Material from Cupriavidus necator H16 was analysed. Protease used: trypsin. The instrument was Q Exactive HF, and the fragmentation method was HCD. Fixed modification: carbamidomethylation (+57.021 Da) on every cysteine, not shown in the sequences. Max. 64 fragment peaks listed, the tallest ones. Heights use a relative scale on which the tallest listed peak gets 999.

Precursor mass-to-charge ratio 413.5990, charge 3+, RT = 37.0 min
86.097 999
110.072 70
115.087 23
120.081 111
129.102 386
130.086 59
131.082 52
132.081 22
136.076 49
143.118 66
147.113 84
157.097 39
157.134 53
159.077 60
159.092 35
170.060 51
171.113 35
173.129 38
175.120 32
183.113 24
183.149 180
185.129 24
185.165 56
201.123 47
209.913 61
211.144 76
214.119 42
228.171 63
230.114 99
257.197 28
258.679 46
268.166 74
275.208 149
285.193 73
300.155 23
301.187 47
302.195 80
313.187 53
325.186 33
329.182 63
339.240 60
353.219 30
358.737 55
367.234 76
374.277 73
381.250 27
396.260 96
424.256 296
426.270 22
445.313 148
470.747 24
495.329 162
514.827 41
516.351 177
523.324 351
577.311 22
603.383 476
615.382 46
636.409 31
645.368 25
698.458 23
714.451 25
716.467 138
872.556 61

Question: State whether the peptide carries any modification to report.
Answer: No, nothing to report.

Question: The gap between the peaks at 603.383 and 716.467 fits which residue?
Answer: Difference 113.084, in line with leucine or isoleucine (L/I) (residue mass 113.084).

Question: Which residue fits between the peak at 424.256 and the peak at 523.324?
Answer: A difference of 99.068 is observed; it matches valine (V), residue mass 99.068.

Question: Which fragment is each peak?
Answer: 147.113 y1 +K, 275.208 y2 +K, 374.277 y3 +V, 445.313 y4 +A, 516.351 y5 +A, 258.679 y5++, 603.383 y6 +S, 302.195 y6++, 716.467 y7 +L, 358.737 y7++, 872.556 y9 +GV, 514.827 y11++ +GV, 381.250 y12+++ +L, 211.144 b2 +PL, 268.166 b3 +G, 367.234 b4 +V, 424.256 b5 +G, 523.324 b6 +V, 636.409 b7 +L, 129.102 y1-H2O, 130.086 y1-NH3, 257.197 y2-H2O, 698.458 y7-H2O, 183.149 a2, 339.240 a4, 396.260 a5, 495.329 a6, 131.082 int(SA-CO), 143.118 int(LG-CO), 157.097 int(GV), 159.077 int(SA), 171.113 int(LG), 173.129 int(LS-CO), 183.113 int(LS-H2O), 201.123 int(LS), 214.119 int(GVG), 228.171 int(VK), 230.114 int(SAA), 313.187 int(GVGV), 329.182 int(SAAV), 86.097 Imm-L/I

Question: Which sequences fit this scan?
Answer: PLGVGVLSAAVKK
Match confidence: secure, 99%